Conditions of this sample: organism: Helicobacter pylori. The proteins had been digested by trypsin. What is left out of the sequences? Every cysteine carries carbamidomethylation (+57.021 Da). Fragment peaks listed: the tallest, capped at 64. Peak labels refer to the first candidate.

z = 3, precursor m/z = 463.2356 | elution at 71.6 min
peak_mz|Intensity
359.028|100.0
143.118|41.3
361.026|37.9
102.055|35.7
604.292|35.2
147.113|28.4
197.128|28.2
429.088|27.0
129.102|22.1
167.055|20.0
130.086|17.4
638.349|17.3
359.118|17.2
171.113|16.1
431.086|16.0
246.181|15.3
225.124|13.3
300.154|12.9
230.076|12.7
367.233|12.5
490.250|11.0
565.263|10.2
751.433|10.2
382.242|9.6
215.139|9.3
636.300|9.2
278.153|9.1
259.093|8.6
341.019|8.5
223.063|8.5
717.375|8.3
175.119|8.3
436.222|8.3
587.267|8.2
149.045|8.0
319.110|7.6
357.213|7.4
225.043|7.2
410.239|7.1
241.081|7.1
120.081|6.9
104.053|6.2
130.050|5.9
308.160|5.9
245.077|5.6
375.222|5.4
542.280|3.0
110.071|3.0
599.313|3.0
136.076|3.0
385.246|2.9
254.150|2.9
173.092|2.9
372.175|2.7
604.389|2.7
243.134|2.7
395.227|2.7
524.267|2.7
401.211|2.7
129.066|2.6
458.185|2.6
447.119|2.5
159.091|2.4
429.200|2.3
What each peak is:
m/z 147.113: y1 +K
m/z 246.181: y2 +V
m/z 375.222: y3 +E
m/z 490.250: y4 +D
m/z 604.292: y5 +N
m/z 717.375: y6 +I
m/z 243.134: b2 +EL
m/z 300.154: b3 +G
m/z 542.280: b5 +LE
m/z 129.102: y1-H2O
m/z 130.086: y1-NH3
m/z 357.213: y3-H2O
m/z 587.267: y5-NH3
m/z 225.124: b2-H2O
m/z 395.227: b4-H2O
m/z 524.267: b5-H2O
m/z 102.055: a1
m/z 215.139: a2
m/z 359.118: int. NDE
m/z 372.175: int. LEE
m/z 429.200: int. GLEE
m/z 458.185: int. NDEV
Best hit: ELGLEEINDEVK
Match probability: 99%
Molecular formula: C59H98N14O24
Bonds covered: 9 of 11
Precursor neutral mass: 1386.685 Da
Order not shown by the fragments: E1-L2, L4-E5